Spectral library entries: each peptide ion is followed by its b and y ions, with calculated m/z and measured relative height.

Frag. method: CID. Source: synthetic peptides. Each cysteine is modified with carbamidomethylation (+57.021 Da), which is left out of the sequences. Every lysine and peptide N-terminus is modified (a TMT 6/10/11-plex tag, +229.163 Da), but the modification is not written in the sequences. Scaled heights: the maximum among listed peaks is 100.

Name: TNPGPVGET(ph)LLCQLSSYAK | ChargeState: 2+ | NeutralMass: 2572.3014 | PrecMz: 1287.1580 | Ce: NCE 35
m/z	Relative	annotation
376.276	14	y1
445.261	43	b2
447.313	16	y2
542.314	7	b3
599.335	21	b4
610.376	16	y3
649.852	4	y9(2+)
696.388	7	b5
697.408	23	y4
706.394	6	y10(2+)
784.440	37	y5
795.456	33	b6
796.901	17	y11(2+)
852.478	16	b7
861.423	8	y12(2+)
889.933	6	y13(2+)
897.524	22	y6
939.468	2	y14(2+)
981.520	37	b8
987.994	11	y15(2+)
1016.505	64	y16(2+)
1025.583	26	y7
1065.031	100	y17(2+)
1122.053	26	y18(2+)
1162.534	4	b9
1185.614	69	y8
1275.618	2	b10
1298.698	27	y9
1388.702	17	b11
1411.782	68	y10
1548.733	2	b12
1592.796	10	y11
1676.792	8	b13
1721.838	8	y12
1778.860	24	y13
1789.876	11	b14
1876.908	13	b15
1877.928	8	y14
1963.940	3	b16
1974.981	8	y15

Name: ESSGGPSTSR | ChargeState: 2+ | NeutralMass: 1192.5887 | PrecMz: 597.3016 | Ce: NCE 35
m/z	Relative	annotation
175.119	8	y1
262.151	6	y2
302.656	1	y6(2+)
331.167	29	y7(2+)
359.213	53	b1
363.199	10	y3
374.683	1	y8(2+)
418.199	6	y9(2+)
446.245	23	b2
450.231	4	y4
533.277	27	b3
547.283	25	y5
590.298	26	b4
604.305	8	y6
647.320	81	b5
661.326	26	y7
744.373	6	b6
748.358	37	y8
831.405	50	b7
835.390	100	y9
932.452	33	b8
1019.484	36	b9

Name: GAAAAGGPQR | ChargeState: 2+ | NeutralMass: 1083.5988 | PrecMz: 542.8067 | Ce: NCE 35
m/z	Relative	annotation
175.119	21	y1
287.192	9	b1
303.178	4	y2
328.677	3	y7(2+)
358.229	20	b2
400.230	13	y3
429.266	31	b3
457.252	16	y4
500.303	51	b4
514.273	29	y5
571.340	40	b5
585.310	24	y6
628.362	50	b6
656.347	35	y7
685.383	100	b7
727.385	39	y8
782.436	3	b8
798.422	17	y9
910.494	38	b9

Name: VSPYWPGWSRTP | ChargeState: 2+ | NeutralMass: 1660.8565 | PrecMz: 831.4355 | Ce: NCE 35
m/z	Relative	annotation
329.239	22	b1
352.180	1	y6(2+)
373.219	1	y3
416.271	24	b2
460.251	5	y4
513.323	4	b3
575.277	3	y9(2+)
623.804	4	y10(2+)
646.331	7	y5
667.320	8	y11(2+)
676.387	25	b4
703.352	7	y6
723.380	65	b10(2+)
773.904	48	b11(2+)
800.405	100	y7
862.466	48	b5
959.519	3	b6
986.484	11	y8
1016.540	8	b7
1149.548	5	y9
1202.620	7	b8
1246.600	37	y10
1289.652	7	b9
1333.632	41	y11

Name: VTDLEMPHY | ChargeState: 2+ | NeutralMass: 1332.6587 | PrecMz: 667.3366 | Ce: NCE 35
m/z	Relative	annotation
319.140	15	y2
329.239	7	b1
416.193	31	y3
430.286	2	b2
503.221	2	y8(2+)
545.313	30	b3
547.233	8	y4
576.800	54	b8(2+)
787.440	51	b5
789.360	16	y6
918.480	100	b6
1005.435	2	y8
1015.533	6	b7

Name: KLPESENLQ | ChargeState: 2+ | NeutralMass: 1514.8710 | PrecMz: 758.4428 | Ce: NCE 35
m/z	Relative	annotation
463.807	14	b4(2+)
503.246	1	y4
507.323	3	b5(2+)
571.845	18	b6(2+)
587.428	13	b1
590.278	1	y5
628.866	69	b7(2+)
685.408	100	b8(2+)
700.512	16	b2
719.321	4	y6
797.565	1	b3
816.373	7	y7
926.608	4	b4
929.457	4	y8
1013.640	2	b5
1142.682	5	b6
1256.725	4	b7
1369.809	3	b8

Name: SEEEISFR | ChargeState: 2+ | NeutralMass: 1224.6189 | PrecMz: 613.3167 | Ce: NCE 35
m/z	Relative	annotation
175.119	4	y1
261.655	1	y4(2+)
317.202	8	b1
322.187	5	y2
390.698	1	y6(2+)
409.219	9	y3
446.245	24	b2
522.303	75	y4
575.287	41	b3
651.346	29	y5
704.330	100	b4
780.389	24	y6
817.414	40	b5
904.446	38	b6
909.431	10	y7
1051.515	16	b7

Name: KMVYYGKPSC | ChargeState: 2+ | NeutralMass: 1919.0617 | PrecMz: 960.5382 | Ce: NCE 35
m/z	Relative	annotation
363.133	2	y3
587.428	21	b1
718.469	13	b2
720.391	4	y4
777.413	12	y5
779.475	100	b7(2+)
817.537	17	b3
828.002	3	b8(2+)
871.518	17	b9(2+)
940.476	9	y6
980.600	12	b4
1103.539	14	y7
1143.664	11	b5
1200.685	6	b6
1202.608	8	y8
1333.648	12	y9
1557.943	5	b7

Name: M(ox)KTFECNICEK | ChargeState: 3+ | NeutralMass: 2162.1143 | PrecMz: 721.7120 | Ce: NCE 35
m/z	Relative	annotation
376.276	25	y1
505.318	25	y2
665.349	100	y3
693.352	50	b7(2+)
749.894	75	b8(2+)
778.433	25	y4

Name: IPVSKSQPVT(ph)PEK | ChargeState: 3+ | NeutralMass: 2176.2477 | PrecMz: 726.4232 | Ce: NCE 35
m/z	Relative	annotation
301.689	1	y3(2+)
343.254	31	b1
376.276	18	y1
440.307	1	b2
441.730	5	y5(2+)
490.257	4	y6(2+)
492.336	3	b5(2+)
505.318	3	y2
535.852	3	b6(2+)
539.375	2	b3
554.286	2	y7(2+)
599.882	63	b7(2+)
602.371	100	y3
626.407	2	b4
648.408	5	b8(2+)
697.942	18	b9(2+)
788.449	3	b10(2+)
819.947	4	y10(2+)
869.481	80	y11(2+)
882.453	6	y5
901.497	6	b12(2+)
918.008	46	y12(2+)
979.506	9	y6
1070.697	1	b6
1198.756	5	b7
1295.809	4	b8

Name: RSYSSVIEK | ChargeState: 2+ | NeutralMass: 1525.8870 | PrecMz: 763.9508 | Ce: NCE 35
m/z	Relative	annotation
359.239	4	y4(2+)
376.276	100	y1
386.271	20	b1
446.271	2	y6(2+)
455.253	7	b6(2+)
473.303	11	b2
505.318	36	y2
511.795	4	b7(2+)
527.803	1	y7(2+)
571.319	4	y8(2+)
576.317	11	b8(2+)
618.402	32	y3
636.367	14	b3
717.471	21	y4
723.399	24	b4
804.503	13	y5
810.431	9	b5
891.535	17	y6
909.499	17	b6
1022.583	28	b7
1054.598	21	y7
1141.630	61	y8
1151.626	78	b8